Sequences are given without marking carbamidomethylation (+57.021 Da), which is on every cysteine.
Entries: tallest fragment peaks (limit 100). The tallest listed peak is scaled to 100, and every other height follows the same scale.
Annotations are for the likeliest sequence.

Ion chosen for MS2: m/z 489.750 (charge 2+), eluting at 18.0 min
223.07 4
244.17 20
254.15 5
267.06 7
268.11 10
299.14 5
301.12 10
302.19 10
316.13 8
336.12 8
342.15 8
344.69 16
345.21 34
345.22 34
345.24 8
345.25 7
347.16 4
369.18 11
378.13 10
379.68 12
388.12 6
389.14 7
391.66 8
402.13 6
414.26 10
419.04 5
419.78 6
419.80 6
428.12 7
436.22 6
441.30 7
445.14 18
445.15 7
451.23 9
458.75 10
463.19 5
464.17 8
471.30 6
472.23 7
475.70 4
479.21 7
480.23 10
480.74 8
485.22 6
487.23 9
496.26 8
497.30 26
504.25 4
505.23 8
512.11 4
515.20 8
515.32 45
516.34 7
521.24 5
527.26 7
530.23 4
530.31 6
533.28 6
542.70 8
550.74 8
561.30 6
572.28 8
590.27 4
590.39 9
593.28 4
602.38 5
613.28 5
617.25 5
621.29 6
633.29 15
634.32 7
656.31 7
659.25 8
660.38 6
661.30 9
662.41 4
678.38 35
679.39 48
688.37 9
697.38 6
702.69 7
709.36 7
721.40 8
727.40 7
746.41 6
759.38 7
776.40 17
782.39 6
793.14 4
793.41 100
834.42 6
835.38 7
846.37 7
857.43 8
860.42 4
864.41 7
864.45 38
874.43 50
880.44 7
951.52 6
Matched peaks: 244.17 [y2 +PK], 345.22 [y3 +T], 515.32 [y5 +GL], 678.38 [y6 +Y], 793.41 [y7 +D], 864.45 [y8 +A], 301.12 [b3 +NAD], 464.17 [b4 +Y], 497.30 [y5-H2O], 660.38 [y6-H2O], 617.25 [b6-NH3], 480.74 [precursor-H2O 2+]
Peptide call: NADYGLTPK
Probability: 99%
PTMs: none | Formula: C43H67N11O15 | Share of listed intensity explained: 31% | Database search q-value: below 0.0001 | Protein match: cytochrome-c oxidase (ccoN, Q57EZ7) | Location: 50-58 | Observed mass: 977.485 Da | Residues whose order the peaks leave open: G5-L6, P8-K9

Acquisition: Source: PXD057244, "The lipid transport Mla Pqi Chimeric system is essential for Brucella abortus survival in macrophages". Sample: Brucella abortus. Cleaved with trypsin. Note that the instrument was timsTOF Pro.